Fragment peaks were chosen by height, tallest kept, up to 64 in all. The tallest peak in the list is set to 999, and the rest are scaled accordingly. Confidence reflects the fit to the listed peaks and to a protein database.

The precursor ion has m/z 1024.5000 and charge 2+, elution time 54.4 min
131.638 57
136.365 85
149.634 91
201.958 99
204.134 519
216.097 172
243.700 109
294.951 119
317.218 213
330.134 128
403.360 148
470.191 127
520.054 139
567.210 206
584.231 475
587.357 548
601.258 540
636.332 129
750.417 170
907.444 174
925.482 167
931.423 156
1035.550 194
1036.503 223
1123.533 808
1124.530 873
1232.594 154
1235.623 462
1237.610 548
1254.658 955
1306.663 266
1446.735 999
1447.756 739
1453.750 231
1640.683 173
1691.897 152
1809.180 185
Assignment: VGDSQNPLLSDGDLSTMIGK isolated at M+1
Estimated probability: 0.90
Modifications: none
Explained intensity: 44%
Backbone bonds with an ion: 6 of 19
Protein: Transcription initiation factor IIB (GTF2B, Q00403)
Protein positions: 67-86
Peak labels: 204.134: y(2) | 317.218: y(3) | 636.332: y(6) | 1036.503: y(10) | 1123.533: y(11) | 1446.735: y(14) | 601.258: b(6) | 470.191: b(5)-17 | 584.231: b(6)-17 | 907.444: b(9)-17 | 1124.530: y(11) iso1

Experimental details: Sample organism: Homo sapiens. Cleavage enzyme: trypsin. Fragmentation mode: HCD.